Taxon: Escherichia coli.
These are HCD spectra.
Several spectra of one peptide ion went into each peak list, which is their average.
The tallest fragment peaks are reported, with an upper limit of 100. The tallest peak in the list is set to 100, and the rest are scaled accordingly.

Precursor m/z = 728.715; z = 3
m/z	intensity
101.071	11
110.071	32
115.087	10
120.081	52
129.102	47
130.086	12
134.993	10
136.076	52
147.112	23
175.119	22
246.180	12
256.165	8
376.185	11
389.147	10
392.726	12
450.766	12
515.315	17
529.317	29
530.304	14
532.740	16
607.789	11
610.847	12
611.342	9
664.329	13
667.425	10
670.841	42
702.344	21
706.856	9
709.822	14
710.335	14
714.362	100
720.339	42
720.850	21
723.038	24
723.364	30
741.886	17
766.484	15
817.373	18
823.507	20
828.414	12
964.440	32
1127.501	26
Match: RLAVNLVGPHYFDGDNQLR (0.99)
Modified residues: none
Elemental formula: C97H150N30O28
Intensity explained: 51%
Cleavages seen: 9 of 18
Residues the ladder does not order: R1-L6, P9-H10, G14-D15, N16-L18
Assignments: 136.076 imm(Y), 120.081 imm(F), 964.440 y8, 110.071 imm(H), 723.364 precursor-NH3³⁺ iso1, 529.317 b10²⁺, 1127.501 y9, 723.038 precursor-NH3³⁺, 175.119 y1, 702.344 y6, 823.507 b8, 817.373 y7, 741.886 b13²⁺, 766.484 b7, 530.304 y4, 709.822 y12²⁺, 710.335 y12²⁺ iso1, 610.847 b11²⁺, 101.071 imm(Q), 667.425 b6, 611.342 b11²⁺ iso1